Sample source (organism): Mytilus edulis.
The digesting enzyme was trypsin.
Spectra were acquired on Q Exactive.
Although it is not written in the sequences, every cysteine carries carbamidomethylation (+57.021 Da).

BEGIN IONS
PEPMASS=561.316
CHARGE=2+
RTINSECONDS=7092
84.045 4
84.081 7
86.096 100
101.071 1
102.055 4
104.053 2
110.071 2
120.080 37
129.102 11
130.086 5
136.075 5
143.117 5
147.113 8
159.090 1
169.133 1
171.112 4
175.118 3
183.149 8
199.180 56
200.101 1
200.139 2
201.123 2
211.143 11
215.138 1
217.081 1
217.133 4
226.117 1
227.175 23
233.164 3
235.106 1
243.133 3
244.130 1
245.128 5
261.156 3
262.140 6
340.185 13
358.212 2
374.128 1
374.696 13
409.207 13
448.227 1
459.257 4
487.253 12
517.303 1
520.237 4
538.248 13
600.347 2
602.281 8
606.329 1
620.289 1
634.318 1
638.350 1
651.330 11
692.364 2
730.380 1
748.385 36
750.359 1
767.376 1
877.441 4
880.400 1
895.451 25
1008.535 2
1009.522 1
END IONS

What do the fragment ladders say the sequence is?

Neutral mass 1120.617 Da (precursor m/z 561.316, 2+).

y series read C-terminus first; origin at water plus a proton (19.018):
y1 147.113: +128.095 = K
y2 262.140: +115.027 = D
y3 409.207: +147.067 = F
y4 538.248: +129.041 = E
y5 651.330: +113.082 = L/I
y6 748.385: +97.055 = P
y7 895.451: +147.066 = F
y8 1008.535: +113.084 = L/I
Mass difference, last y ion to MH+: 113.09 = L/I

matched_peptide = IIFPLEFDK; calculated_mass = 1120.617 Da. Caveat: nothing in these steps tells L from I.

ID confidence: 0.99
Ions assigned: y1 = 147.113; y2 = 262.140; y3 = 409.207; y4 = 538.248; y5 = 651.330; y6 = 748.385; y6 2+ = 374.696; y7 = 895.451; y7 2+ = 448.227; y8 = 1008.535; b2 = 227.175; y1-H2O = 129.102; y1-NH3 = 130.086; y2-H2O = 244.130; y4-H2O = 520.237; y6-H2O = 730.380; y7-H2O = 877.441; a2 = 199.180; internal PL-CO = 183.149; internal PL = 211.143; internal LE-CO = 215.138; internal FP-CO = 217.133; internal IF-CO = 233.164; internal LE = 243.133; internal FP = 245.128; internal IF = 261.156; internal PLE = 340.185; internal IFP = 358.212; internal FPLE = 487.253; internal PLEFD = 602.281; E-H2O immonium = 84.045; K-NH3 immonium = 84.081; L/I immonium = 86.096; E immonium = 102.055; F immonium = 120.080